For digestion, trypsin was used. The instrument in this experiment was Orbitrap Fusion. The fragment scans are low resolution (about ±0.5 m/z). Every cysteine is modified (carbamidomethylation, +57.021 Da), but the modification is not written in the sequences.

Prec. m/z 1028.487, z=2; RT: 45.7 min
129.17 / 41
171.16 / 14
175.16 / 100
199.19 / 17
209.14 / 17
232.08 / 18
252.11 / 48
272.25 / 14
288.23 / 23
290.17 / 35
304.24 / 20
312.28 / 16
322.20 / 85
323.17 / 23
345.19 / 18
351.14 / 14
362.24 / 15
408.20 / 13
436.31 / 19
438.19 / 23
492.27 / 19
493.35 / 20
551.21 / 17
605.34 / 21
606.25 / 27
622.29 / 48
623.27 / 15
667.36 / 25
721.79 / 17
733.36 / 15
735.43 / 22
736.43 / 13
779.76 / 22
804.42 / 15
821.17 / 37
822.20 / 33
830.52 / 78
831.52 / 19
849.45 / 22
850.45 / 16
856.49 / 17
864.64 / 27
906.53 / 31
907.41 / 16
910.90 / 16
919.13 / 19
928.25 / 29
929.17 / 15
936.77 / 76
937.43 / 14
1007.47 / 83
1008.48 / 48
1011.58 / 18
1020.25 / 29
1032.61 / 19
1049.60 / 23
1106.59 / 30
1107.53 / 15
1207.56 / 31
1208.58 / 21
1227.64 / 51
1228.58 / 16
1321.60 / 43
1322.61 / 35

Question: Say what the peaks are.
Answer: 175.16 (y1), 322.20 (b3), 1007.47 (y8), 936.77 (y16 2+), 622.29 (b6), 1008.48 (y8 isotope), 1321.60 (y11), 1322.61 (y11 isotope), 906.53 (y7), 1207.56 (y10), 1106.59 (y9), 606.25 (y4), 1049.60 (b10), 288.23 (y2-H2O), 735.43 (b7 or y5), 849.45 (b8 or y6), 605.34 (b6-NH3), 1208.58 (y10 isotope), 493.35 (b5), 304.24 (b3-H2O), 436.31 (b4), 492.27 (y3), 1032.61 (b10-NH3), 907.41 (y7 isotope), 1107.53 (y9 isotope), 623.27 (b6 isotope), 408.20 (a4)

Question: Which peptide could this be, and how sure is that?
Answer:
#1 IAHNGEINTVTGNENWMR	99%

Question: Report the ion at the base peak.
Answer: At m/z 175.16: y1, corresponding to the last residue (R), charge 1+.

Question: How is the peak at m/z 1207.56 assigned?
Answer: That's y10 at m/z 1207.56, in other words the last 10 residues (TVTGNENWMR), charge 1+.